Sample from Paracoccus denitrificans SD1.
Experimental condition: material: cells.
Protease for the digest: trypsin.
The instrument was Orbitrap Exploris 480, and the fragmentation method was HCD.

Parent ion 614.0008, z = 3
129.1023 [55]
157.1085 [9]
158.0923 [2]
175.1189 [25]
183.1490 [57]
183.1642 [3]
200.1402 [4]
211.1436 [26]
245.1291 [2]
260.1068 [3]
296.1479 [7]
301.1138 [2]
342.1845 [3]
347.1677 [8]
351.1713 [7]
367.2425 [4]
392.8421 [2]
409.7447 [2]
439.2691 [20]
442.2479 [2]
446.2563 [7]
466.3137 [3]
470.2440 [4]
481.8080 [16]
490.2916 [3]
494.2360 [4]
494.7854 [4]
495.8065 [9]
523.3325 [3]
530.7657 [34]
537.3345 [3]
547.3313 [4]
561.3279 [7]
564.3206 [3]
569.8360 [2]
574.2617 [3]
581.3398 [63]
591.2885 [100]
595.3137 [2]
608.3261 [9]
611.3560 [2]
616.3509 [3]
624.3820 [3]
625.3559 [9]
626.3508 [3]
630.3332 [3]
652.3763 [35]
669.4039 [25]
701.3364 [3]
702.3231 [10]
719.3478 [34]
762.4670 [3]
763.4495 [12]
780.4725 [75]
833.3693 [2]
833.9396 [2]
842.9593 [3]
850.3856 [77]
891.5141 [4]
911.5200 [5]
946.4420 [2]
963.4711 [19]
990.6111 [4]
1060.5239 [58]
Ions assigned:
157.1085: y1-18
158.0923: y1-17
175.1189: y1
183.1490: PL-28 internal
200.1402: AK internal
211.1436: PL internal
245.1291: PF internal
260.1068: MQ internal
296.1479: y5(2+)
342.1845: PIM internal
347.1677: y3
351.1713: y6-18(2+)
367.2425: b3
439.2691: b8(2+)
466.3137: b4
470.2440: PIMQ internal
494.2360: y4
495.8065: b9(2+)
530.7657: y9(2+)
561.3279: b10(2+)
574.2617: y5-17
581.3398: b5
591.2885: y5
608.3261: prec-17(3+)
616.3509: b11-18(2+)
624.3820: a6
625.3559: b11(2+)
630.3332: y11(2+)
652.3763: b6
701.3364: y6-18
702.3231: y6-17
719.3478: y6
762.4670: b7-18
763.4495: b7-17
780.4725: b7
833.9396: y15-17(2+)
850.3856: y7
946.4420: y8-17
963.4711: y8
990.6111: b9
1060.5239: y9
Possible sequences:
1. RPLVDAKPIMQPFGDR (99%)
Formula: C82H134N24O22S | Mass error: -1.1 ppm | Bonds covered: 12 of 15 | Source protein: Valine--tRNA ligase (valS, A1B4H8) | Protein positions: 416-431 | Protein's organism: Paracoccus denitrificans | Order taken from the database: R1-L3, G14-D15